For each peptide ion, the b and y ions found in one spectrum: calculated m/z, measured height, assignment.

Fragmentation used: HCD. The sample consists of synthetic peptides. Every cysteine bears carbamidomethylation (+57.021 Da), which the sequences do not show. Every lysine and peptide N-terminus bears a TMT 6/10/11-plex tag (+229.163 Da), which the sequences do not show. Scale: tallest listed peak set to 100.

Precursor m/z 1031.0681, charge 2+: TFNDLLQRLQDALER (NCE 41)
<peaks>
175.119|69 <y1>
304.162|6 <y2>
331.218|25 <b1>
417.246|6 <y3>
478.286|9 <b2>
488.283|100 <y4>
592.329|10 <b3>
603.310|8 <y5>
609.346|8 <b8 2+>
665.888|2 <b9 2+>
677.894|25 <y11 2+>
707.356|69 <b4>
729.917|3 <b10 2+>
731.368|6 <y6>
787.430|21 <b11 2+>
792.429|4 <y13 2+>
820.440|23 <b5>
822.949|6 <b12 2+>
844.452|13 <y7>
865.963|3 <y14 2+>
879.491|2 <b13 2+>
933.524|17 <b6>
944.012|5 <b14 2+>
1000.553|3 <y8>
1061.583|9 <b7>
1217.684|3 <b8>
1458.827|2 <b10>
1573.854|4 <b11>
</peaks>

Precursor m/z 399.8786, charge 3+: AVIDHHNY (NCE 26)
<peaks>
182.081|31 <y1>
285.625|4 <y4 2+>
296.124|7 <y2>
301.207|22 <b1>
343.138|3 <y5 2+>
383.226|8 <b5 2+>
400.276|100 <b2>
433.183|13 <y3>
451.756|33 <b6 2+>
508.777|46 <b7 2+>
513.360|16 <b3>
570.242|11 <y4>
628.387|57 <b4>
685.269|21 <y5>
765.446|66 <b5>
798.353|3 <y6>
</peaks>

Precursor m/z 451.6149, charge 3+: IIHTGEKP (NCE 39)
<peaks>
116.071|11 <y1>
297.202|26 <b3 2+>
343.254|52 <b1>
347.726|11 <b4 2+>
376.237|9 <b5 2+>
440.758|9 <b6 2+>
449.253|1 <y6 2+>
456.338|100 <b2>
473.328|24 <y2>
593.397|13 <b3>
602.371|6 <y3>
619.387|1 <b7 2+>
659.393|21 <y4>
760.440|10 <y5>
880.509|2 <b6>
</peaks>

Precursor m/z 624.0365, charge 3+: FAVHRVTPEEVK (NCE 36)
<peaks>
342.705|9 <b4 2+>
376.276|60 <y1>
377.239|21 <b1>
415.745|18 <y5 2+>
420.756|32 <b5 2+>
448.276|34 <b2>
466.269|6 <y6 2+>
470.290|7 <b6 2+>
475.344|37 <y2>
520.814|16 <b7 2+>
547.344|45 <b3>
593.853|8 <y8 2+>
604.387|36 <y3>
633.861|23 <b9 2+>
662.383|14 <y9 2+>
684.403|25 <b4>
698.383|39 <b10 2+>
711.917|13 <y10 2+>
733.429|19 <y4>
747.435|38 <y11 2+>
830.482|100 <y5>
840.504|5 <b5>
931.530|29 <y6>
1030.598|22 <y7>
1040.620|5 <b7>
1266.716|4 <b9>
1395.758|6 <b10>
1494.827|3 <b11>
</peaks>

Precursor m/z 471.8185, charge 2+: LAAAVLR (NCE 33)
<peaks>
175.119|98 <y1>
288.203|5 <y2>
343.254|25 <b1>
387.271|2 <y3>
414.291|13 <b2>
458.309|4 <y4>
485.328|22 <b3>
529.346|10 <y5>
556.366|81 <b4>
600.383|38 <y6>
655.434|100 <b5>
768.518|23 <b6>
</peaks>

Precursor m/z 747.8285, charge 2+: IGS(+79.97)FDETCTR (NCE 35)
<peaks>
175.119|62 <y1>
276.167|19 <y2>
343.254|55 <b1>
400.276|39 <b2>
436.197|12 <y3>
537.245|52 <y4>
666.288|100 <y5>
781.315|11 <y6>
829.369|8 <b5>
928.383|19 <y7>
</peaks>

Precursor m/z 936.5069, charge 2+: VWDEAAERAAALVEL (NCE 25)
<peaks>
261.145|2 <y2>
329.239|27 <b1>
360.213|3 <y3>
515.318|6 <b2>
593.806|6 <b8 2+>
629.325|5 <b9 2+>
630.345|43 <b3>
664.843|9 <b10 2+>
700.362|16 <b11 2+>
756.904|38 <b12 2+>
759.387|10 <b4>
806.438|91 <b13 2+>
830.425|5 <b5>
842.509|9 <y8>
870.960|100 <b14 2+>
901.462|3 <b6>
1030.504|8 <b7>
1042.589|4 <y10>
1113.626|6 <y11>
1242.669|24 <y12>
1328.680|3 <b10>
1357.696|6 <y13>
1543.775|12 <y14>
</peaks>

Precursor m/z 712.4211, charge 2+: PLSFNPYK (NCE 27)
<peaks>
376.276|55 <y1>
440.307|55 <b2>
527.339|49 <b3>
539.339|7 <y2>
636.392|100 <y3>
674.407|37 <b4>
750.435|50 <y4>
788.450|74 <b5>
885.503|6 <b6>
897.503|25 <y5>
984.535|27 <y6>
1048.567|17 <b7>
</peaks>

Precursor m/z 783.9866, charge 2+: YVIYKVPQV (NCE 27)
<peaks>
343.198|37 <y3>
393.234|17 <b1>
442.266|4 <y4>
492.302|20 <b2>
563.357|20 <b5 2+>
605.386|14 <b3>
612.891|100 <b6 2+>
661.418|2 <b7 2+>
725.447|25 <b8 2+>
768.449|8 <b4>
799.524|7 <y5>
962.587|9 <y6>
1075.671|10 <y7>
1125.707|5 <b5>
1174.740|7 <y8>
1224.776|20 <b6>
</peaks>

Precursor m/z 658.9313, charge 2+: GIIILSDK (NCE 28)
<peaks>
287.192|10 <b1>
376.276|100 <y1>
400.276|40 <b2>
491.303|8 <y2>
513.360|38 <b3>
578.335|40 <y3>
626.444|44 <b4>
691.419|46 <y4>
739.528|24 <b5>
804.503|32 <y5>
826.560|8 <b6>
917.587|29 <y6>
941.587|54 <b7>
1030.671|4 <y7>
</peaks>

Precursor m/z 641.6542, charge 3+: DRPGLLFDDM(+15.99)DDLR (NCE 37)
<peaks>
175.119|15 <y1>
251.153|3 <b2 2+>
288.203|100 <y2>
328.190|1 <b4 2+>
345.197|5 <b1>
384.732|3 <b5 2+>
403.230|9 <y3>
441.274|5 <b6 2+>
501.298|6 <b2>
514.808|4 <b7 2+>
518.257|2 <y4>
572.322|27 <b8 2+>
629.835|32 <b9 2+>
665.292|2 <y5>
760.866|2 <b11 2+>
768.457|1 <b5>
780.319|1 <y6>
818.380|6 <b12 2+>
881.541|2 <b6>
895.346|1 <y7>
</peaks>

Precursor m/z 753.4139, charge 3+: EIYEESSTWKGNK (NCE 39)
<peaks>
359.213|100 <b1>
376.276|27 <y1>
452.803|9 <y4 2+>
472.297|43 <b2>
490.319|10 <y2>
545.842|12 <y5 2+>
547.340|46 <y3>
596.366|7 <y6 2+>
635.360|19 <b3>
639.882|6 <y7 2+>
683.398|12 <y8 2+>
747.919|8 <y9 2+>
764.403|19 <b4>
812.441|7 <y10 2+>
856.451|4 <b10 2+>
884.962|2 <b11 2+>
893.445|13 <b5>
893.972|9 <y11 2+>
904.598|6 <y4>
941.983|3 <b12 2+>
950.514|7 <y12 2+>
980.477|7 <b6>
1067.509|4 <b7>
1090.677|3 <y5>
1168.557|4 <b8>
1278.757|2 <y7>
1354.636|2 <b9>
1365.789|2 <y8>
</peaks>

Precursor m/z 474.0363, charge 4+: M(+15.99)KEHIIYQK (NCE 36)
<peaks>
334.193|19 <b4 3+>
367.735|2 <b2 2+>
371.888|3 <b5 3+>
376.276|27 <y1>
432.257|18 <b3 2+>
500.786|100 <b4 2+>
504.334|29 <y2>
557.328|19 <b5 2+>
613.870|4 <b6 2+>
667.398|44 <y3>
780.482|10 <y4>
</peaks>